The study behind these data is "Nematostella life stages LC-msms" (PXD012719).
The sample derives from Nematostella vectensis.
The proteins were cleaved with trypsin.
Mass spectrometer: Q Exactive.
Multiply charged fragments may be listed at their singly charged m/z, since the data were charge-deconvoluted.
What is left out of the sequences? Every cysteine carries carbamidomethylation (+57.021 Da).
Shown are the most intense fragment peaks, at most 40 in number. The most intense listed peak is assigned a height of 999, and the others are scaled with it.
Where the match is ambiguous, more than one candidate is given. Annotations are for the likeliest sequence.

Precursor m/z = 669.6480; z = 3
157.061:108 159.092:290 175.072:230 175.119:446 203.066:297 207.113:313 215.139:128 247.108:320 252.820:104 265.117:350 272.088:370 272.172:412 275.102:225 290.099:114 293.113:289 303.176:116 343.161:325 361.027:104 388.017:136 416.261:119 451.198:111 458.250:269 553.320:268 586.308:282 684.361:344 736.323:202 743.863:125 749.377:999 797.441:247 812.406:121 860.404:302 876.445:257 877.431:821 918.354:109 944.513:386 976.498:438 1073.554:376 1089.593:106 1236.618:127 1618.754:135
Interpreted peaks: y1 +R 175.119 | y2 +P 272.172 | y3 +W 458.250 | y4 +Q 586.308 | y5 +Y 749.377 | y6 +Q 877.431 | y7 +V 976.498 | y8 +L 1089.593 | b2 +EY 293.113 | b7 918.354 | y6-NH3 860.404 | b2-H2O 275.102 | a2 265.117 | Imm-W 159.092
Sequence: EYGFEYELVQYQWPR
Estimated confidence: firm
Chemical formula: C96H127N21O27; Calculated monoisotopic mass: 2005.9210 Da; Precursor error: +0.6 ppm; Observed mass: 2005.922 Da; Order taken from the database: E1-Y2, G3-E7